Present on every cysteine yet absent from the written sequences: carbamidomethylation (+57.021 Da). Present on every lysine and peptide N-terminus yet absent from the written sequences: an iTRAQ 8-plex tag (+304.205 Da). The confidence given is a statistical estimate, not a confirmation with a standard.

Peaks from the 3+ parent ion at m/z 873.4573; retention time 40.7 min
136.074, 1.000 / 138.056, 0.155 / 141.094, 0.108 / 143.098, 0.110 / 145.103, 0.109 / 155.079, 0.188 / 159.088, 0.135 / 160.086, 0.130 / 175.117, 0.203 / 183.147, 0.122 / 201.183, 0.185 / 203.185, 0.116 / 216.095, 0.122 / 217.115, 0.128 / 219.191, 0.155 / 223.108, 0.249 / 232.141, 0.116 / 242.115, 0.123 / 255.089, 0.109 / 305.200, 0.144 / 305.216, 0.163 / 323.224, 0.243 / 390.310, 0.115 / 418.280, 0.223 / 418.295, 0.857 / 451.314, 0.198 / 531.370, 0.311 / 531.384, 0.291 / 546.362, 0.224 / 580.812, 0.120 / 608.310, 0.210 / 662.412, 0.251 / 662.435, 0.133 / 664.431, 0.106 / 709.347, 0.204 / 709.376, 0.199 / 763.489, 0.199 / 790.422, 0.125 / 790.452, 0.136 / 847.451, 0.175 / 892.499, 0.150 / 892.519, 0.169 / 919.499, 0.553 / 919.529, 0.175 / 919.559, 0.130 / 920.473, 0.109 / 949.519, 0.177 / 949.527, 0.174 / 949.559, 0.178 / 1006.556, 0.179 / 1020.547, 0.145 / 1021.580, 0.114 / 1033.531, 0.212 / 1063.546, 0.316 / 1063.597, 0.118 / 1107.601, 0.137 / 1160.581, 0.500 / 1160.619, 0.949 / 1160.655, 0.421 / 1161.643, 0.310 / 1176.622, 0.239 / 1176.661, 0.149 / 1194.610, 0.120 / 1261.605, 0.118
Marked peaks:
  175.117 y1 +R
  232.141 y2 +G
  608.310 y6
  709.376 y7 +T
  919.499 y9 +PL
  1063.546 y11 +GS
  1160.619 y12 +P
  580.812 y12(2+)
  418.295 b1 +I
  531.384 b2 +L
  662.412 b3 +M
  892.519 b5 +TE
  949.527 b6 +G
  1107.601 b8 +AS
  1176.622 b9-H2O
  242.115 internal-PGS
  136.074 immonium Y
Match: ILMTEGASSYTPGSPLTGYGVGR [secure]
PTMs: only the fixed ones | Formula: C108[13C]7H184N29[15N]O37S | Theoretical neutral mass: 2617.3365 Da | Matched intensity: 42% | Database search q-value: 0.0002 | Protein match: Enoyl reductase (ER) domain-containing protein (Ahy_A02g009977, A0A445EIY9) | Protein positions: 58-80 | Neutral mass: 2617.350 Da

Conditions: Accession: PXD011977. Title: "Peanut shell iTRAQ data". The biological source of the sample is Arachis hypogaea. Digested with trypsin. Note that the instrument was TripleTOF 5600.